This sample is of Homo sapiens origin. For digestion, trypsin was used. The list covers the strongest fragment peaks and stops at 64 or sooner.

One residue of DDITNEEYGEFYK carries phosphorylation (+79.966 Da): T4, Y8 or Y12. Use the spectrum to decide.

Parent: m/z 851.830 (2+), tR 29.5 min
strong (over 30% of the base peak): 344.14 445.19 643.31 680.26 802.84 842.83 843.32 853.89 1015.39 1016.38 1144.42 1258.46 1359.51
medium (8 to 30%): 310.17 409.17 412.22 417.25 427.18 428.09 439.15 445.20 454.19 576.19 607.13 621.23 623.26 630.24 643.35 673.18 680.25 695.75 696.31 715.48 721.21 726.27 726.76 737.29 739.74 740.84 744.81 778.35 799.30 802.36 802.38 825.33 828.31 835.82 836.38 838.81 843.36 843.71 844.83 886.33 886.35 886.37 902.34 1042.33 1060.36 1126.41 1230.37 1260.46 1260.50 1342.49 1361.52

y7 at 1015.39, y8 at 1144.42 and y9 at 1258.46 will fit Y8 but will not fit T4. y5 at 643.31 and b8 at 1060.36: consistent with Y8, not with Y12. It sits on Y8: DDITNEEY[Phospho]GEFYK.

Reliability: secure
Fragment matches: 643.31 [y5], 886.33 [y6], 1015.39 [y7], 1144.42 [y8], 1258.46 [y9], 1359.51 [y10], 680.26 [y10(2+)], 344.14 [b3], 445.19 [b4], 1060.36 [b8], 1126.41 [y8-H2O], 1342.49 [y10-NH3], 427.18 [b4-H2O], 799.30 [b7-H2O], 1042.33 [b8-H2O], 802.84 [precursor-H3PO4(2+)], 842.83 [precursor-H2O(2+)], 843.32 [precursor-NH3(2+)]